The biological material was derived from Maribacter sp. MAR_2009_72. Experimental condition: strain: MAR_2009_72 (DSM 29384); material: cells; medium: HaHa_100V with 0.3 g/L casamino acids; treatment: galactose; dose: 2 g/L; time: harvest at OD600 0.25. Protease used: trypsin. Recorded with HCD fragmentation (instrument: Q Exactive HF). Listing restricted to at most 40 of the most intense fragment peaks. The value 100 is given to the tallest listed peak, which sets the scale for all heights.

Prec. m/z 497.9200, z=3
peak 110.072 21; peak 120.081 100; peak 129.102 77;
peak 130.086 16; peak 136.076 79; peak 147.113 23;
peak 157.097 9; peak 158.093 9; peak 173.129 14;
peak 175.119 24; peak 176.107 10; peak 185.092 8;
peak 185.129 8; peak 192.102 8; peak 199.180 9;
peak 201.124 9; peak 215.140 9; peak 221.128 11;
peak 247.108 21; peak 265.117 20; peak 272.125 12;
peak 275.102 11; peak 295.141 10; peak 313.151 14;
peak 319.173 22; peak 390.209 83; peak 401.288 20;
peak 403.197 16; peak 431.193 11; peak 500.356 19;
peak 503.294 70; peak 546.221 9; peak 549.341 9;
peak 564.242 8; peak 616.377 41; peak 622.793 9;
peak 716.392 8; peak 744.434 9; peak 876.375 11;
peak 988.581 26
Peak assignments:
129.102,int GV-CO
136.076,immonium Y
157.097,int GV
158.093,y1-NH3
175.119,y1
185.092,int PS
185.129,int IA
265.117,a2
272.125,int GVD
275.102,b2-H2O
295.141,int PSQ-H2O
313.151,int PSQ
319.173,y3
390.209,y4
431.193,b4-H2O
503.294,y5
546.221,b5-H2O
616.377,y6
744.434,y7
876.375,b8
Peptide: EYGVDPSQLIASGR
Conf.: 0.90
Mods: none
Calculated monoisotopic mass: 1490.7365 Da
Error: +1.1 ppm
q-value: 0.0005
Neutral mass: 1490.738 Da
Order not shown by the fragments: E1-S7, S12-G13